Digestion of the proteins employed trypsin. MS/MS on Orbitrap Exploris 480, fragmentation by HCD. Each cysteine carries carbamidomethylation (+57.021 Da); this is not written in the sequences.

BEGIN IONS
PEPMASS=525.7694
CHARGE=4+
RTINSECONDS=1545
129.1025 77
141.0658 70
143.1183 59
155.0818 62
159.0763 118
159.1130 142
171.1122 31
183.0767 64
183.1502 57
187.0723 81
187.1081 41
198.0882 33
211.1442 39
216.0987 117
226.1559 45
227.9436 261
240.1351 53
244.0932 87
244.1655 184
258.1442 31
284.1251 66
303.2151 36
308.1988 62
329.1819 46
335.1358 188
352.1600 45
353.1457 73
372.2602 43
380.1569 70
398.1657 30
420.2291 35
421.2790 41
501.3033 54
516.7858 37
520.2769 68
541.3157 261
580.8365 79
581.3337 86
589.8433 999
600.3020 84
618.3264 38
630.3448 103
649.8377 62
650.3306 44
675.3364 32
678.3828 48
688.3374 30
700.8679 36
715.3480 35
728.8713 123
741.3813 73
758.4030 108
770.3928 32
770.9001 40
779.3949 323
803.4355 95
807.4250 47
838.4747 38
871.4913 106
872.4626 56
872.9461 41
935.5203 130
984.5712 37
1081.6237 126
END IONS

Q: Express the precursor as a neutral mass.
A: The value is 2099.048 Da, the product of (m/z − 1.00728) and 4.

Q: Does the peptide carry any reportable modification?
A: None to report.

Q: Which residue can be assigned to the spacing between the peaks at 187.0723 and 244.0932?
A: The gap amounts to 57.0209; the matching residue is glycine (G) at residue mass 57.0215.

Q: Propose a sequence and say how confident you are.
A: GEGLSVTGTVCHVGKAEDRK, 99%

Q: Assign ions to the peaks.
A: 129.1025 [y1-H2O], 159.0763 [a2], 187.0723 [b2], 216.0987 [a3], 240.1351 [internal GLS-H2O], 244.0932 [b3], 258.1442 [internal GLS], 303.2151 [y2], 329.1819 [internal KAE], 600.3020 [y10(2+)], 618.3264 [y5], 649.8377 [y11(2+)], 728.8713 [y13(2+)], 770.3928 [y14-H2O(2+)], 770.9001 [y14-H2O(2+)+i], 779.3949 [y14(2+)], 803.4355 [y7]

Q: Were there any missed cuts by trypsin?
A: After K15 and R19; 2 in total.

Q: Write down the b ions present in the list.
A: b2 and b3.

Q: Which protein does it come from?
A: Dehydrogenase/reductase SDR family member 4 (LOC101708169, A0AAX6RNX4, Heterocephalus glaber), residues 79 to 98; the same sequence is also encoded elsewhere (other genes: 1).

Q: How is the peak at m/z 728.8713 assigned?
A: The identity of the m/z 728.8713 peak is y13(2+): the last 13 residues (GTVCHVGKAEDRK), charge 2+.